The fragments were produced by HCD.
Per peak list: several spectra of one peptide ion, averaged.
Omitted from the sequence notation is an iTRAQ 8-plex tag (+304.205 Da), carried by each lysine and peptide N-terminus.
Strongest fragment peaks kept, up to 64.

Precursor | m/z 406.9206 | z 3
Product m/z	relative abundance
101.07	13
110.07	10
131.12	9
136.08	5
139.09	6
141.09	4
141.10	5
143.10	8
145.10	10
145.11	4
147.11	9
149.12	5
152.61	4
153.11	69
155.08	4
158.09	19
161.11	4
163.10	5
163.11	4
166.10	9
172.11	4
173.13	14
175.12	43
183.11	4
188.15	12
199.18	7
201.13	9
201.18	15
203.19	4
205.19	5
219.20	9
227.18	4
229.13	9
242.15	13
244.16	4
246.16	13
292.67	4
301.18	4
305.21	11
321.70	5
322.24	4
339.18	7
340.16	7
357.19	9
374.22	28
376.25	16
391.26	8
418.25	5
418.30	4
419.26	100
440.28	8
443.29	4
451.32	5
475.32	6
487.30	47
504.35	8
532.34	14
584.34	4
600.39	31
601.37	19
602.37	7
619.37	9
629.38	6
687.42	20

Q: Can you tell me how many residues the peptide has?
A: The peptide has 8 residues.

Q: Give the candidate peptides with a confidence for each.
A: NLSLLQAR
Chance of being right: 0.99

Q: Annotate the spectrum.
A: {"imm Q": 101.07, "y1-NH3": 158.09, "int(LS-CO)": 173.13, "y1": 175.12, "int(LS-H2O)": 183.11, "int(LL-CO)": 199.18, "int(LS)": 201.13, "int(LL)": 227.18, "y2-NH3": 229.13, "int(LQ)": 242.15, "y2": 246.16, "intact tag": 305.21, "y3-NH3": 357.19, "y3": 374.22, "a1": 391.26, "b1": 419.26, "y4": 487.30, "a2": 504.35, "b2": 532.34, "y5": 600.39, "b3-H2O": 601.37, "b3-H2O 13C": 602.37, "b3": 619.37, "y6": 687.42}

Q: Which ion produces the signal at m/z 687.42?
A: The ion y6 accounts for m/z 687.42: the last 6 residues (SLLQAR), charge 1+.

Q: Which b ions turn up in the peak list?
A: b1, b2 and b3.

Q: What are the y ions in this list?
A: y1, y2, y3, y4, y5 and y6.